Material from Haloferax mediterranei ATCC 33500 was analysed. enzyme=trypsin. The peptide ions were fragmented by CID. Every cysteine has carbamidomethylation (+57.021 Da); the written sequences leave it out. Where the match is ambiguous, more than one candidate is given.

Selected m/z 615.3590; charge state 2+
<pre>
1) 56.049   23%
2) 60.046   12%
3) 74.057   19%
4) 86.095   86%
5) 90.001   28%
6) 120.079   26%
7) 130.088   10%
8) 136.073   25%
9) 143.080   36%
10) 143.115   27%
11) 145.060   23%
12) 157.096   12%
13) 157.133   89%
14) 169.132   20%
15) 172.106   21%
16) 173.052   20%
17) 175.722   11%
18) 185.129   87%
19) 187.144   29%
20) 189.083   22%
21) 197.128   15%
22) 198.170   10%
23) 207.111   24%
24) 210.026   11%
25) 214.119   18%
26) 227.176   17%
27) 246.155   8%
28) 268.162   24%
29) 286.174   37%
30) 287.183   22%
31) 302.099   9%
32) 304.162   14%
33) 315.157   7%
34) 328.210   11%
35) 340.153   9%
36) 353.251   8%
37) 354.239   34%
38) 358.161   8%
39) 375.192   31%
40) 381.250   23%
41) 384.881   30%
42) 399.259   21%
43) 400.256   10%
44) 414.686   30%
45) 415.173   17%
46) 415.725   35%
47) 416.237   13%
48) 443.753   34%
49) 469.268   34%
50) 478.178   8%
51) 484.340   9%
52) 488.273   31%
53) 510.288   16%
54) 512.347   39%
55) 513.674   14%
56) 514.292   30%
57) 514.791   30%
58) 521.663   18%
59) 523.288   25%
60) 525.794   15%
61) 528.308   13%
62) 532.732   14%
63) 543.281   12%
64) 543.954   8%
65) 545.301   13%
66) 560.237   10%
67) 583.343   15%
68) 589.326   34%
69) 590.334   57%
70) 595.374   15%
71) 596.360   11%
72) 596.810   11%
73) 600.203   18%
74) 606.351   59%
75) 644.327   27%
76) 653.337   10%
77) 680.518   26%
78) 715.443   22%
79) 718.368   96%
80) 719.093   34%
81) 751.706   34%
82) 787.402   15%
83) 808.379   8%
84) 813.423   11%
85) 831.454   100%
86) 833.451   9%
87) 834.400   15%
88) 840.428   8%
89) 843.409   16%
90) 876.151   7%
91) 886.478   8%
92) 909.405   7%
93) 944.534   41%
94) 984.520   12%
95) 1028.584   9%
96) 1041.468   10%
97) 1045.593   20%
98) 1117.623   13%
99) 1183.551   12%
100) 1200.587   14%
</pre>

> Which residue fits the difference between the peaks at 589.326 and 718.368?
The separation is 129.042, consistent with glutamate (E) at residue mass 129.043.

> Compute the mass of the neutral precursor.
That works out to 1228.703 Da: (m/z − 1.00728) × 2.

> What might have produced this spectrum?
LATLIETIAER
How sure: 0.99

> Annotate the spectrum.
304.162 = y2 +ER | 375.192 = y3 +A | 589.326 = y5 +TI | 718.368 = y6 +E | 831.454 = y7 +I | 416.237 = y7 2+ | 944.534 = y8 +L | 1045.593 = y9 +T | 523.288 = y9 2+ | 185.129 = b2 +LA | 286.174 = b3 +T | 399.259 = b4 +L | 512.347 = b5 +I | 514.292 = y9-H2O 2+ | 514.791 = y9-NH3 2+ | 268.162 = b3-H2O | 381.250 = b4-H2O | 157.133 = a2 | 606.351 = precursor-H2O 2+ | 86.095 = Imm-L/I

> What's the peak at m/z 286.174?
m/z: 286.174 | Ion: b3 | Description: the first 3 residues (LAT), charge 1+